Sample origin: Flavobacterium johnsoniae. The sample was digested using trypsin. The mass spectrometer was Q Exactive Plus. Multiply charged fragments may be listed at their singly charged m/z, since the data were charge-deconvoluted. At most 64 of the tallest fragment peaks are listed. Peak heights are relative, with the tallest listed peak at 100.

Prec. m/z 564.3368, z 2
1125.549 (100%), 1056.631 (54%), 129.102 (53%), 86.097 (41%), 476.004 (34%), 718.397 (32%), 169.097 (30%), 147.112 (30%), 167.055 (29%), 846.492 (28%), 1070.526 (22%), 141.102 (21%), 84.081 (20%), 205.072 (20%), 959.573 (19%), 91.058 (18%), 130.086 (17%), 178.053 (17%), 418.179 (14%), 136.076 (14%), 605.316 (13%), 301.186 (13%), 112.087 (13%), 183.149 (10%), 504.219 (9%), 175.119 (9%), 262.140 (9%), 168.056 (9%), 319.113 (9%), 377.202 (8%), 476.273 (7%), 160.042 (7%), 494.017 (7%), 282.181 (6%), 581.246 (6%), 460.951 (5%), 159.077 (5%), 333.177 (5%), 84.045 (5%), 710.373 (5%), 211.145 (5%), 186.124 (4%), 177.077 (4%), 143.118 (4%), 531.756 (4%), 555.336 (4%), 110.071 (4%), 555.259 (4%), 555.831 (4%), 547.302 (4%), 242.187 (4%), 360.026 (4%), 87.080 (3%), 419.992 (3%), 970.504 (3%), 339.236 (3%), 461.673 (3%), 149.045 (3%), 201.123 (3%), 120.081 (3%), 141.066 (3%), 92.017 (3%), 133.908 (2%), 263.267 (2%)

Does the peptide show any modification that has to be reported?
No reportable modification.

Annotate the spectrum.
y1 +K 147.112, y3 +TE 377.202, y4 +V 476.273, y5 +E 605.316, y6 +I 718.397, y7 +K 846.492, y8 +L 959.573, y9 +P 1056.631, b2 +AP 169.097, b3 +L 282.181, y1-H2O 129.102, y1-NH3 130.086, a2 141.102, precursor-H2O²⁺ 555.336, int. PLK 339.236, E-H2O immonium 84.045, K-NH3 immonium 84.081, L/I immonium 86.097

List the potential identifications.
- APLKIEVTEK	confident, 99%

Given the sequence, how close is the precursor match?
Theoretical m/z = 564.3372, thus error = -0.6 ppm.